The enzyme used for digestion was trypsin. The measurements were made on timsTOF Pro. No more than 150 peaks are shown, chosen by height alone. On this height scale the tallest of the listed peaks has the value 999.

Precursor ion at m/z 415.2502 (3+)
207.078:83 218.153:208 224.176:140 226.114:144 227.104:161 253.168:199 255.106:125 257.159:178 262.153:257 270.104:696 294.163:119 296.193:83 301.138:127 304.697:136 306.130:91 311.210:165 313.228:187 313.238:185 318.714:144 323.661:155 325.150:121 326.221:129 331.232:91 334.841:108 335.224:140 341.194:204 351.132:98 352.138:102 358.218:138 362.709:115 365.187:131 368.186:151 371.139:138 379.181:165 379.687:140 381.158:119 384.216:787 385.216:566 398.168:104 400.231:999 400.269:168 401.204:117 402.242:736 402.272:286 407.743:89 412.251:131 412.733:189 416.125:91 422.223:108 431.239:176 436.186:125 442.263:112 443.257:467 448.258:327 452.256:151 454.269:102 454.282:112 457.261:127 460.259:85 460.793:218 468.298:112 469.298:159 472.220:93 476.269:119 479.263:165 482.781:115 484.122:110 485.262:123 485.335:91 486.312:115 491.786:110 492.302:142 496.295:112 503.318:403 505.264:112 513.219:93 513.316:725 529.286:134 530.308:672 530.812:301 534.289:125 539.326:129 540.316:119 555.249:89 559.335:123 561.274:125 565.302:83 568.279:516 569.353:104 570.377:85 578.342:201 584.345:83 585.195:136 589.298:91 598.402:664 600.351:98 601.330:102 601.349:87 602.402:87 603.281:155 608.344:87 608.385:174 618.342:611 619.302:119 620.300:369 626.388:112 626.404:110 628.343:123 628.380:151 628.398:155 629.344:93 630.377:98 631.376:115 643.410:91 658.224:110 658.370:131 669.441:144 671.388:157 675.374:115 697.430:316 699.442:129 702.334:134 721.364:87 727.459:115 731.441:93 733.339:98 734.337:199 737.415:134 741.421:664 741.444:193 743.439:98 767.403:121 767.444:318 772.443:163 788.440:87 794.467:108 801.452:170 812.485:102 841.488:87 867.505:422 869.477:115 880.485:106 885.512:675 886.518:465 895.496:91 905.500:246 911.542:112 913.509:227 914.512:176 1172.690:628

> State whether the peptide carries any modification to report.
None to report.

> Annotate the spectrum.
400.231: internal RDK, 513.316: b4, 885.512: a8, 598.402: a5, 741.421: b6, 618.342: y6, 886.518: a8 13C, 503.318: y5, 448.258: b8-H2O(2+), 402.272: y4, 913.509: b8, 218.153: y2, 253.168: b2-NH3, 412.733: b7-H2O(2+), 257.159: b4(2+), 914.512: b8 13C, 608.385: b5-H2O, 479.263: y9-NH3(2+), 368.186: b3-NH3, 304.697: b5-H2O(2+), 457.261: b8(2+), 540.316: b10-H2O(2+), 401.204: internal IDTA, 362.709: b6-NH3(2+), 496.295: b4-NH3, 626.388: b5, 601.330: y6-NH3, 731.441: y7, 331.232: y3, 895.496: b8-H2O

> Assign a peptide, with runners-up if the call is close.
1. IRDKIDTAIAK: 99%

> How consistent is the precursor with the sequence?
Since the calculated m/z is 415.2505, the error works out to -0.7 ppm.

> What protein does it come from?
3-amino-5-hydroxybenzoic acid synthase family (CCNA_03726, A0A0H3CCY7), residues 15 to 25.

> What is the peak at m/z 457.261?
The identity of the m/z 457.261 peak is b8(2+): the first 8 residues (IRDKIDTA), charge 2+.

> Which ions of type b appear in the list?
b4, b5, b6 and b8.